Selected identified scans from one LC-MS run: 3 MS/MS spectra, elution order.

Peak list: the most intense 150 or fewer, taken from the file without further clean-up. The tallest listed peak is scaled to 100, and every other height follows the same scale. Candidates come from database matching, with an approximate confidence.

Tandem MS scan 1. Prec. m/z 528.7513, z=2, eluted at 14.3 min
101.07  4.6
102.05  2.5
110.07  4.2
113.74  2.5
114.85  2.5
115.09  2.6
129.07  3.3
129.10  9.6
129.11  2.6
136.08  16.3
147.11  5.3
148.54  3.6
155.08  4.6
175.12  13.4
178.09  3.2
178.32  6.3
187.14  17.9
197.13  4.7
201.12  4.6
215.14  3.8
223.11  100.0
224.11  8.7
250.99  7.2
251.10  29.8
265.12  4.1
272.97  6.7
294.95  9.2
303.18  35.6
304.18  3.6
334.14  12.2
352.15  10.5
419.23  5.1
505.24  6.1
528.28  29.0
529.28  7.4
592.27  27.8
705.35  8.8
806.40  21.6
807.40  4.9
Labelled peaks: y1 +R (175.12), y2 +Q (303.18), y4 +SD (505.24), y5 +S (592.27), y6 +L (705.35), y7 +T (806.40), b2 +SY (251.10), b3 +T (352.15), b3-H2O (334.14), a2 (223.11), int(TL-CO) (187.14), int(TL-H2O) (197.13), int(LS) (201.12), int(TL) (215.14), int(YT) (265.12), Q immonium (101.07), R immonium (129.11), Y immonium (136.08), a2 13C (224.11), y2 13C (304.18), y7 13C (807.40)
First choice: SYTLSSDQR
Conf.: 0.99

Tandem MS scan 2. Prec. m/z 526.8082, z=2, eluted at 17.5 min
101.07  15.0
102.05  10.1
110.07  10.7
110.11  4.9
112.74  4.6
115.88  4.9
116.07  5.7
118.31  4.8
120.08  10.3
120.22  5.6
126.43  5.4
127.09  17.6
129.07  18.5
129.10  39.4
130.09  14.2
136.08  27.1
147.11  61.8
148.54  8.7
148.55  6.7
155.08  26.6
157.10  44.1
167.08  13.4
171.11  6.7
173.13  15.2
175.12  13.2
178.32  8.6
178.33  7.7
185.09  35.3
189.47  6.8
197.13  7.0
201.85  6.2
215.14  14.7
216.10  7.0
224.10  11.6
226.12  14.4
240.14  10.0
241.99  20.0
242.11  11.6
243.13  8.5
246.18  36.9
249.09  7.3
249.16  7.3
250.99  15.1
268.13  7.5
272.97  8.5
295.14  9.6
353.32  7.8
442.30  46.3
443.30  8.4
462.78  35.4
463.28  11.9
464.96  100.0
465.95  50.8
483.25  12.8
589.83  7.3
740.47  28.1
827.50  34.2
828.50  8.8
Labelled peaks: y1 +K (147.11), y2 +V (246.18), y4 +PV (442.30), y7 +GLQ (740.47), y8 +S (827.50), y9 2+ +P (462.78), b2 +AG (129.07), b3 +P (226.12), b6 +SGL (483.25), y1-H2O (129.10), y1-NH3 (130.09), b4-H2O (295.14), a2 (101.07), int(GPS-H2O) (224.10), int(GPS) (242.11), y4 13C (443.30), y9 2+ 13C (463.28), y8 13C (828.50)
First choice: AGPSGLQPVVK
Conf.: 0.95

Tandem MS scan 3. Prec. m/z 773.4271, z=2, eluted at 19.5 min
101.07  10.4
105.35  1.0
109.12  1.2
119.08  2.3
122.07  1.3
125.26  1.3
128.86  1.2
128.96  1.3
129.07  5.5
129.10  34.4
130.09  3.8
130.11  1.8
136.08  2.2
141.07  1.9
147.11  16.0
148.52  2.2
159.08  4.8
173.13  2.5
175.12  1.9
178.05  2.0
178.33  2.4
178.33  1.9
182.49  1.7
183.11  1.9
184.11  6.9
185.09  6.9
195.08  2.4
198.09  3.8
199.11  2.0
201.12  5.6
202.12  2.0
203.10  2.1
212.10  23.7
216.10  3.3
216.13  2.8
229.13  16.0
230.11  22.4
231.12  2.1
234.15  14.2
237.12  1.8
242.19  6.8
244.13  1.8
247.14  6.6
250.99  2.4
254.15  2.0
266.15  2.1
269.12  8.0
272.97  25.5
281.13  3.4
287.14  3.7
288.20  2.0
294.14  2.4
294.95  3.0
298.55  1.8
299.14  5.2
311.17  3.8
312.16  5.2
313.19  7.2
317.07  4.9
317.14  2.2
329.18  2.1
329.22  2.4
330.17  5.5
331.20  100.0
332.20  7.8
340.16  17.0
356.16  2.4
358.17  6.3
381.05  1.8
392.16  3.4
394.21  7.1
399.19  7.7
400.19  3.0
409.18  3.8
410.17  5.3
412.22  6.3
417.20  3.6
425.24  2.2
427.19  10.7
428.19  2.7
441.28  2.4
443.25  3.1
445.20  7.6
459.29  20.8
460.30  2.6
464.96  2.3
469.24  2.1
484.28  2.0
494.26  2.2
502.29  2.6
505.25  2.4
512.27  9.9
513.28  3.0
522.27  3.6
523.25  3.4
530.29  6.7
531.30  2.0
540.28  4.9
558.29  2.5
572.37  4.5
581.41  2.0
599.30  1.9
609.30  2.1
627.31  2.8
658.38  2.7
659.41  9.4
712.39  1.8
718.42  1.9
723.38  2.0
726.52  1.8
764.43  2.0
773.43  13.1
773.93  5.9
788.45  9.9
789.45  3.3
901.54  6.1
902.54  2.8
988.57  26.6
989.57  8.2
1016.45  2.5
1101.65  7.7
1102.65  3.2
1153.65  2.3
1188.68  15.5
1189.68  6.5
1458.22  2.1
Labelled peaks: y1 +K (147.11), y2 +S (234.15), y3 +P (331.20), y4 +K (459.29), y5 +L (572.37), y6 +S (659.41), y7 +E (788.45), y8 +L (901.54), y9 +S (988.57), y10 +L (1101.65), y11 +S (1188.68), b2 +AG (129.07), b3 +T (230.11), b4 +Q (358.17), b5 +S (445.20), b6 +L (558.29), y1-H2O (129.10), y1-NH3 (130.09), y2-H2O (216.13), y3-H2O (313.19), b3-H2O (212.10), b4-H2O (340.16), b5-H2O (427.19), b6-H2O (540.28), b7-H2O (627.31), a2 (101.07), a3 (202.12), parent 2+ (773.43), int(GT-H2O) (141.07), int(GT) (159.08), int(SL-CO) (173.13), int(SL-H2O) (183.11), int(PS) (185.09), int(QS-H2O) (198.09), int(SL) (201.12), int(QS) (216.10), int(LK) (242.19), int(GTQ-H2O) (269.12), int(GTQ) (287.14), int(TQS-H2O) (299.14), int(QSL-H2O) (311.17), int(TQS) (317.14), int(QSL) (329.18), int(SLK) (329.22), int(SLE) (330.17), int(SLES) (417.20), int(LSLE) (443.25), y1-H2O 13C (130.11), b3 13C (231.12), y3 13C (332.20), y4 13C (460.30), parent 2+ 13C (773.93), y7 13C (789.45), y8 13C (902.54), y9 13C (989.57), y10 13C (1102.65), y11 13C (1189.68)
First choice: AGTQSLSLESLKPSK
Conf.: 0.99

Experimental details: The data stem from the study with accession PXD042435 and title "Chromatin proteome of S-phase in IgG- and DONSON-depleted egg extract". organism=Xenopus laevis. Recorded for this sample: material: egg extract replicating chromatin; fraction: band 05. Peptides were generated by digestion with trypsin. Acquisition instrument: Orbitrap Fusion Lumos.